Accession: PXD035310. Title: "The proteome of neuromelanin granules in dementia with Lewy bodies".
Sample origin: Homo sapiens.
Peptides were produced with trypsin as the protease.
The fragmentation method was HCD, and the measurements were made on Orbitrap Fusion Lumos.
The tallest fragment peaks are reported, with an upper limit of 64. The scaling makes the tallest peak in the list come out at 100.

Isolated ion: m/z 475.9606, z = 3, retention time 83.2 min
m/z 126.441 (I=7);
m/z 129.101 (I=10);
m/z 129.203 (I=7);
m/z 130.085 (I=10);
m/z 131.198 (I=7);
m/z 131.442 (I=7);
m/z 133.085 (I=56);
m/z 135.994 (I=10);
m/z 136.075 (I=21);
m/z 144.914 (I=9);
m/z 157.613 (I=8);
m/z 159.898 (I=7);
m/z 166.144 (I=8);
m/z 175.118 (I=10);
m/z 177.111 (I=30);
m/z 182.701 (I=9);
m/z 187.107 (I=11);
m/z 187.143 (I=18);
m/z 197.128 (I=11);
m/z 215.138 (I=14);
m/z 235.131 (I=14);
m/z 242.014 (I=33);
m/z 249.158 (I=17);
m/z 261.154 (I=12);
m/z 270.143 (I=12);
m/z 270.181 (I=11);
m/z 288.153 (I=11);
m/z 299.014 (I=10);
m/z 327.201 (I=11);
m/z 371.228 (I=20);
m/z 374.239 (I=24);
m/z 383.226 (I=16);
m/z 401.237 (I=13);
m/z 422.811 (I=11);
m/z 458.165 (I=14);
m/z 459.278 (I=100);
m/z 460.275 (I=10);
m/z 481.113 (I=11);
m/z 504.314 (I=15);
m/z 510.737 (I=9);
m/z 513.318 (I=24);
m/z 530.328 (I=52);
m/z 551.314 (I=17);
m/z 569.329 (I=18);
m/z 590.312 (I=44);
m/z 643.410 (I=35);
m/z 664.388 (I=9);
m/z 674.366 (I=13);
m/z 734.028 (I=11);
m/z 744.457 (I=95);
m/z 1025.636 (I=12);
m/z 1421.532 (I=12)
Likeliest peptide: VSTLPAITLK(fo)LGGK [90%]
Formula: C65H116N16O19
Calculated monoisotopic mass: 1424.8603 Da
Precursor error: -0.2 ppm
Matched intensity: 42%
Backbone bonds with an ion: 9 of 13
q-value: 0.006
Neutral mass: 1424.860 Da
Stretches of unproven order: V1-S2, P5-A6, G12-K14
Fragment annotation: 129.101 = y1-H2O; 130.085 = y1-NH3; 187.107 = b2; 261.154 = y3; 270.143 = b3-H2O; 288.153 = b3; 327.201 = internal K(fo)LG; 371.228 = internal TLK(fo); 374.239 = y4; 383.226 = b4-H2O; 401.237 = b4; 504.314 = y10-H2O^2+; 513.318 = y10^2+; 530.328 = y5; 551.314 = b6-H2O; 569.329 = b6; 643.410 = y6; 744.457 = y7; 1025.636 = y10